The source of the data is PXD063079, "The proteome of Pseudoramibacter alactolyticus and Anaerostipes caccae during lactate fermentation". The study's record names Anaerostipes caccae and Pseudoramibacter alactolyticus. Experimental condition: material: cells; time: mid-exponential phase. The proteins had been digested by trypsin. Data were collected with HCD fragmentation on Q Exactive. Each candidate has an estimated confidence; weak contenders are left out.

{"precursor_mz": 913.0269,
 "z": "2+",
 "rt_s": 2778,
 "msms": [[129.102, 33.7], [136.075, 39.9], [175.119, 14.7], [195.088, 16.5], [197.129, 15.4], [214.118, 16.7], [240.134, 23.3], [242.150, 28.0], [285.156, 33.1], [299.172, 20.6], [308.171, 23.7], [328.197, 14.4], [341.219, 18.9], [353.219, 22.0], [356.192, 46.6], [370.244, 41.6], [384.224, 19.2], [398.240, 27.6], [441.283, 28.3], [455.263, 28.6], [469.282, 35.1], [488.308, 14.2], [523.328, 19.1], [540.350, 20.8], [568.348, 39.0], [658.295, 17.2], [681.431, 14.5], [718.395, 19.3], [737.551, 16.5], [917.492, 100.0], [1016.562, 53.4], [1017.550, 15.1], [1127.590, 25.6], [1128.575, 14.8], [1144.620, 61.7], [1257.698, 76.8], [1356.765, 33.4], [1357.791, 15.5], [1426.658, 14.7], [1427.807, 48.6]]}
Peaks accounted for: 917.492 (y9) | 1257.698 (y12) | 1144.620 (y11) | 1016.562 (y10) | 1427.807 (y14) | 356.192 (int. QVGA) | 370.244 (a5) | 568.348 (b7) | 469.282 (b6) | 129.102 (y1-H2O) | 1356.765 (y13) | 285.156 (int. QVG) | 441.283 (a6) | 242.150 (b3) | 398.240 (b5) | 1127.590 (y11-NH3) | 540.350 (a7) | 299.172 (b4) | 718.395 (y6) | 341.219 (int. VIQ) | 214.118 (int. GGV) | 681.431 (b8) | 488.308 (y4)
Sequences that fit:
1. LAGGVAVIQVGAATEVELK: almost certain, 99%
Modified residues: none
Elemental formula: C81H141N21O26
Calculated mass: 1824.0357 Da
Precursor mass error: +2.0 ppm
Matched intensity: 72%
Backbone bonds with an ion: 10 of 18
Protein: Chaperonin GroEL (groL, E6MF26)
Stretches of unproven order: L1-G3, G11-A13, T14-E15, V16-K19